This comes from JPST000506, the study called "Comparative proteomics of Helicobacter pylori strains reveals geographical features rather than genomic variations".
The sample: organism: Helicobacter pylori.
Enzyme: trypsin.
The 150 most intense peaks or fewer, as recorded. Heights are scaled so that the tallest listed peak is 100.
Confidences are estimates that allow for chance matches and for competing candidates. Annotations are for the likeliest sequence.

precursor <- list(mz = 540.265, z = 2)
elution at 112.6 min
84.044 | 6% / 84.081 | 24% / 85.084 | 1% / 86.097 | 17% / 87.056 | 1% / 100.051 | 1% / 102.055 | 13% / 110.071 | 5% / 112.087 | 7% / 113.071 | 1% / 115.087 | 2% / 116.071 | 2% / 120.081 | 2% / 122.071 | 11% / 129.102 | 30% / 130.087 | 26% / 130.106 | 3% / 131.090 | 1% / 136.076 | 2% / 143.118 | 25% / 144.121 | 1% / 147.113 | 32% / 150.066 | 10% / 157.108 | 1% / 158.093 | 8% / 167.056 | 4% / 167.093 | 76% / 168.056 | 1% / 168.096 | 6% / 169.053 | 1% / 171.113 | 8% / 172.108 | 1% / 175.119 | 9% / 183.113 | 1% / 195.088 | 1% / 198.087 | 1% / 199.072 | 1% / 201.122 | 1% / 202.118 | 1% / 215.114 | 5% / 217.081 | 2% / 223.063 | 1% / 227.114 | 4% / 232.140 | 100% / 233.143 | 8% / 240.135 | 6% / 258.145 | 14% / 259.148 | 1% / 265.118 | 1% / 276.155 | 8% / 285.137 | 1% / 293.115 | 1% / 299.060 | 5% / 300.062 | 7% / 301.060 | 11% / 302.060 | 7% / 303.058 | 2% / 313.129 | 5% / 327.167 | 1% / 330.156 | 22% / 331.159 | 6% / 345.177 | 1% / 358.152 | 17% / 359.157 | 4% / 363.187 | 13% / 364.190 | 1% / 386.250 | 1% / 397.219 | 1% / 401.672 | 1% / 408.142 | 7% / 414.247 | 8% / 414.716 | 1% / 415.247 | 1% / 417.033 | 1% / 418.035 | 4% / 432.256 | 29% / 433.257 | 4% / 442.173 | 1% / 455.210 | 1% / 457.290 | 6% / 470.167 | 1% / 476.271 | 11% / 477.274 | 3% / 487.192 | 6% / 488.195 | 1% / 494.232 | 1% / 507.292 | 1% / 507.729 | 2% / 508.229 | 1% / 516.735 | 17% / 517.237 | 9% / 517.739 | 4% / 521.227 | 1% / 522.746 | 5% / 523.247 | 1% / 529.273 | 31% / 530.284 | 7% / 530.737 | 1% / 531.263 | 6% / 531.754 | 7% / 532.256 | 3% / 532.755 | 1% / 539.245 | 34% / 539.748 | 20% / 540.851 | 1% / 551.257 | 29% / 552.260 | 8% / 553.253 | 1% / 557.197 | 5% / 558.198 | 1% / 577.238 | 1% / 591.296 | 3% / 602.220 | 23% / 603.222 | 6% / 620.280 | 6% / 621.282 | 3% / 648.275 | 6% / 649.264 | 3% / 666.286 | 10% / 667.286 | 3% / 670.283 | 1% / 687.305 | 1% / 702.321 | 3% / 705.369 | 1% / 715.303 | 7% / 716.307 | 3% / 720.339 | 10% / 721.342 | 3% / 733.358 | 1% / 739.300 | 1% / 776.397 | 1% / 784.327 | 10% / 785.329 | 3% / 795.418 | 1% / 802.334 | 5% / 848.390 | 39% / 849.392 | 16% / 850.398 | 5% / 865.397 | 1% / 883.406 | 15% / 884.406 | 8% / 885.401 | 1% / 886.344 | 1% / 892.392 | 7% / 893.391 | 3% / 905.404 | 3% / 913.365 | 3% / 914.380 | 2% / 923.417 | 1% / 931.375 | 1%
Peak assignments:
175.119 y1 +R
232.140 y2 +G
494.232 y4 +FD
551.257 y5 +G
666.286 y6 +N(+0.98)
455.210 y8^2+ +SR
171.113 b2 +GI
258.145 b3 +S
414.247 b4 +R
529.273 b5 +N(+0.98)
733.358 b7 +GF
848.390 b8 +D
905.404 b9 +G
157.108 y1-H2O
158.093 y1-NH3
215.114 y2-NH3
648.275 y6-H2O
649.264 y6-NH3
892.392 y8-NH3
240.135 b3-H2O
397.219 b4-NH3
285.137 b6-NH3^2+
143.118 a2
386.250 a4
705.369 a7
531.263 p-H2O^2+
531.754 p-NH3^2+
86.097 imm L/I
112.087 imm R-NH3
120.081 imm F
144.121 a2 iso1
233.143 y2 iso1
259.148 b3 iso1
415.247 b4 iso1
532.256 p-NH3^2+ iso1
532.755 p-NH3^2+ iso2
552.260 y5 iso1
667.286 y6 iso1
849.392 b8 iso1
850.398 b8 iso2
893.391 y8-NH3 iso1
Top hit: GISRN(+0.98)GFDGR
P(correct): 99%
PTMs: deamidation on N5
Formula: C44H70N16O16
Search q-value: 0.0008
Protein match: Large ribosomal subunit protein uL5 (rplE, Q9ZJS4)
Position in protein: 116-125
Species: Helicobacter pylori